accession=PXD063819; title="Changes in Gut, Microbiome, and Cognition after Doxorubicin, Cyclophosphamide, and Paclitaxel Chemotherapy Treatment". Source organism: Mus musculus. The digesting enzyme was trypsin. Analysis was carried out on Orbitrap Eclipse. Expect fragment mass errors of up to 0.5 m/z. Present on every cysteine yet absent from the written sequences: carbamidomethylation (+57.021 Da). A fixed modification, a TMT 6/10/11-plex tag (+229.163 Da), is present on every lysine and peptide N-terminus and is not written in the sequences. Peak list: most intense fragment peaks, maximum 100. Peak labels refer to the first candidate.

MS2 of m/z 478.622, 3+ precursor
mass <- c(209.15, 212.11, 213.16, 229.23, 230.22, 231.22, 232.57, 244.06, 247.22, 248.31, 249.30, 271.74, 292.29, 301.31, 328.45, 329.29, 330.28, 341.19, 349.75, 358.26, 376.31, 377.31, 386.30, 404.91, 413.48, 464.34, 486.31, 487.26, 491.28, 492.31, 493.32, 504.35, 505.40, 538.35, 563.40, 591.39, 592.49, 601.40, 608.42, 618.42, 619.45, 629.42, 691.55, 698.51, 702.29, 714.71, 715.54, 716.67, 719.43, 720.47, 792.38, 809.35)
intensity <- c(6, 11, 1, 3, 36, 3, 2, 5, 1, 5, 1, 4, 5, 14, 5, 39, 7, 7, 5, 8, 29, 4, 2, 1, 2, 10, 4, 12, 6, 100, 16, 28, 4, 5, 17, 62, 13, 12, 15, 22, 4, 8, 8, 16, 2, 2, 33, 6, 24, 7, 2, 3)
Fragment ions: 301.31 is a1; 329.29 is b1; 358.26 is y4++ or y1-H2O; 376.31 is y1; 377.31 is y1 iso1; 464.34 is a2; 486.31 is y2-H2O; 487.26 is y2-NH3; 492.31 is b2; 493.32 is b2 iso1; 504.35 is y2; 505.40 is y2 iso1; 563.40 is a3; 591.39 is b3; 592.49 is b3 iso1; 601.40 is y3-NH3; 618.42 is y3; 619.45 is y3 iso1; 715.54 is y4; 716.67 is y4 iso1; 719.43 is b4; 720.47 is b4 iso1
Candidates, best first:
1) VYVQPNQK (confident)
Modified residues: only the fixed ones; Calculated mass: 1432.8444 Da; Share of listed intensity explained: 72%; Cleavages seen: 7 of 7; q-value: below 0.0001; From protein: Glutamyl aminopeptidase (Enpep, P16406); Residues: 301-308; Taxon: Mus musculus; Order not fixed by the main ion series: none